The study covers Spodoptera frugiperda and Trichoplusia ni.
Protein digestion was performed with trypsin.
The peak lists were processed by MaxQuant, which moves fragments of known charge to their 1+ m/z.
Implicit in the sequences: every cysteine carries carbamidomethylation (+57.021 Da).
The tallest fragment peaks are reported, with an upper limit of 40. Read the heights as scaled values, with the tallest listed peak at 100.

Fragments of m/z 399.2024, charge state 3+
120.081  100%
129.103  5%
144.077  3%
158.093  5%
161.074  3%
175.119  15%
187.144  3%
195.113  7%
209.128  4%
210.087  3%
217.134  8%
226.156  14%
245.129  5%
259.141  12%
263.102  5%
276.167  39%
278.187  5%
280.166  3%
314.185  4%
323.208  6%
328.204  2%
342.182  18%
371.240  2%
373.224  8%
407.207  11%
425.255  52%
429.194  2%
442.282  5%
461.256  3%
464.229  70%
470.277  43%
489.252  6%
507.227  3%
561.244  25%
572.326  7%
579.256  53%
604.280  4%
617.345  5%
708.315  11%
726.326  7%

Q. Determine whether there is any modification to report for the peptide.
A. None to report.

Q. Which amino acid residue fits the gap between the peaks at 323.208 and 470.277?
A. The gap equals 147.069 and corresponds to phenylalanine (F), which has a residue mass of 147.068.

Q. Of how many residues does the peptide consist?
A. Its length is 10 residues.

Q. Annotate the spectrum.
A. 175.119 is y1, 276.167 is y2, 407.207 is y3, 464.229 is y4, 579.256 is y5, 726.326 is y6, 226.156 is b2, 323.208 is b3, 470.277 is b4, 617.345 is b5, 158.093 is y1-NH3, 259.141 is y2-NH3, 561.244 is y5-H2O, 708.315 is y6-H2O, 209.128 is b2-NH3, 442.282 is a4, 195.113 is int(PP), 217.134 is int(PF-CO), 245.129 is int(PF), 263.102 is int(FD), 342.182 is int(PPF), 489.252 is int(PPFF), 507.227 is int(PFFD), 604.280 is int(PPFFD), 120.081 is imm F

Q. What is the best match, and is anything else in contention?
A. KPPFFDGMTR (almost certain)

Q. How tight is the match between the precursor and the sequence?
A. Theory gives m/z 399.2025; the error is then -0.2 ppm.

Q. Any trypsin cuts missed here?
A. Zero missed sites.

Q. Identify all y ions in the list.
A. y1, y2, y3, y4, y5 and y6.

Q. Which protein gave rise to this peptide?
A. Cytoplasmic aconitate hydratase (LOC113491646, A0A7E5V8A9, Trichoplusia ni), residues 649 to 658.